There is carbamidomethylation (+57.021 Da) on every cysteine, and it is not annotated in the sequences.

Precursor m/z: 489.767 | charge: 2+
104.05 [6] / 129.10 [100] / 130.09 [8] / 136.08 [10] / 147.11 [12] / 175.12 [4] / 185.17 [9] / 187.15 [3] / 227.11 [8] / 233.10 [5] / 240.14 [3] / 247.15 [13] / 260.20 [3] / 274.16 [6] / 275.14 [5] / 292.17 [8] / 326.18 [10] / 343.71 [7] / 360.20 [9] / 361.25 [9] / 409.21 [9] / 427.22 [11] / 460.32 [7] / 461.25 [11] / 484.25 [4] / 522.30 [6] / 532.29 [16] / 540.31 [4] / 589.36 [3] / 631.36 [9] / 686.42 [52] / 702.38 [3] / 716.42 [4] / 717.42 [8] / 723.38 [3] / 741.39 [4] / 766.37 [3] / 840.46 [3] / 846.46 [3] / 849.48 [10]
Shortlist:
* VLEETLM(ox)K (0.55)
* MEAETRLK as its M+1 isotope (0.10)
Measured neutral mass: 977.519 Da
Peak identities under the best match: y1 = 147.11; y6 = 766.37; y1-NH3 = 130.09; a2 = 185.17; imm. M = 104.05

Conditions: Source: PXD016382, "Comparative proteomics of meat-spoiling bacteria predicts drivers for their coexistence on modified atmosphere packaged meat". Sample details: material: bacterial cells; medium: meat simulation medium; time: exponential growth phase. The digestion used trypsin. Recorded with HCD fragmentation (instrument: Q Exactive HF-X).